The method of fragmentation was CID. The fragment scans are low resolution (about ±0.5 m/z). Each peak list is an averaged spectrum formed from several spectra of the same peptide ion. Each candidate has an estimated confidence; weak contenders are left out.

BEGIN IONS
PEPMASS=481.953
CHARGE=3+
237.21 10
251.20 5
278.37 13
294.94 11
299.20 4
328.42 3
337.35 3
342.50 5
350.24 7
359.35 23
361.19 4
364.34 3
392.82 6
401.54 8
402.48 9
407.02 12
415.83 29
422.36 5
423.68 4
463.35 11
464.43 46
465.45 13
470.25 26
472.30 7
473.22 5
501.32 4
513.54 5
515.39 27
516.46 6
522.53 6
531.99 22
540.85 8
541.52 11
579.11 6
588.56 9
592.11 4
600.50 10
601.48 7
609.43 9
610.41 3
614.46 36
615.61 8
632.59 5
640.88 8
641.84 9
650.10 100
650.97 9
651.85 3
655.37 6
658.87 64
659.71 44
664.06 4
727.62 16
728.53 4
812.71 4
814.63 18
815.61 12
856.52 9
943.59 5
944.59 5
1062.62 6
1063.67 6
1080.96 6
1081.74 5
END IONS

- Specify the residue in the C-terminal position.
  R (arginine).

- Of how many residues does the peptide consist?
  12 residues in total.

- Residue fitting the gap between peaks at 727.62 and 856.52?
  Taking the difference yields 128.90, in agreement with glutamate (E), residue mass 129.04.

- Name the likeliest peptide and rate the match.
  [Dimethyl]-VVHHSEIVNILR
Conf.: 99%

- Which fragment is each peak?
  y11-H2O²⁺ 650.10, y11²⁺ 658.87, y5 614.46, b7²⁺ 415.83, y4 515.39, b6²⁺ 359.35, y9-H2O²⁺ 531.99, y6 727.62, b7-H2O²⁺ or y10³⁺ 407.02, y8-H2O²⁺ 463.35, b5²⁺ 294.94, y10-H2O²⁺ 600.50, y10²⁺ 609.43, y7 856.52, b5 588.56, y5 iso1 615.61, y9²⁺ 540.85, y8²⁺ 472.30, b9²⁺ 522.53, y4 iso1 516.46, b10²⁺ 579.11, y8 943.59, b4²⁺ 251.20, y6 iso1 728.53, b4 501.32

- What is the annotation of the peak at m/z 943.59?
  The annotation at m/z 943.59 is y8, which stands for the last 8 residues (SEIVNILR), charge 1+.